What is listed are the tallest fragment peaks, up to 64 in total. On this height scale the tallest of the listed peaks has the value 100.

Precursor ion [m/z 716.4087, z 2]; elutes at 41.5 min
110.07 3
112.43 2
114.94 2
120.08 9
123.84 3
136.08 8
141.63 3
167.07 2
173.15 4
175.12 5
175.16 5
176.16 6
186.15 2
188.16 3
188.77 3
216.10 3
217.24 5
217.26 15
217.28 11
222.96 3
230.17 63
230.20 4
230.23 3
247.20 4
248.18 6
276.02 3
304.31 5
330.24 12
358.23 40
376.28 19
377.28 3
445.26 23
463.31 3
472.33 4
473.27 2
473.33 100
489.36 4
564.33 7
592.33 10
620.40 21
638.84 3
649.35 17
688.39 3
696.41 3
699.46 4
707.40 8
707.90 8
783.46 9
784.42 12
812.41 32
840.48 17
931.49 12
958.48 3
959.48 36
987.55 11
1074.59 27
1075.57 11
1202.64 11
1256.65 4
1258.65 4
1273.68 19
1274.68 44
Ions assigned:
y1 376.28
y2 473.33
y3 620.40
y4 783.46
y5 840.48
y6 987.55
y7 1074.59
b1 358.23
b2 445.26
b3 592.33
b4 649.35
b5 812.41
b6 959.48
a1 330.24
a3 564.33
a5 784.42
a6 931.49
precursor-H2O^2 707.40
precursor-NH3^2 707.90
Imm-F 120.08
Imm-Y 136.08
intact tag 230.17
Possible identities: {"[+229.1629]-QSFGYFPK[+229.1629]": "very high"}
Mods: a TMT 6/10/11-plex tag on the N-terminus and a TMT 6/10/11-plex tag on K8
Error: +4.5 ppm
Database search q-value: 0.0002
Precursor neutral mass: 1430.803 Da

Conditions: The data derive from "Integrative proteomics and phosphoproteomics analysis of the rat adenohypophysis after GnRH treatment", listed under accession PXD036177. The sample analysed here came from Rattus norvegicus. Sample details: material: adenohypophysis; multiplexed conditions: negative control and GnRH (gonadorelin) treated. Proteolysis was carried out with trypsin. Fragmentation was carried out by HCD, with Q Exactive HF as the instrument.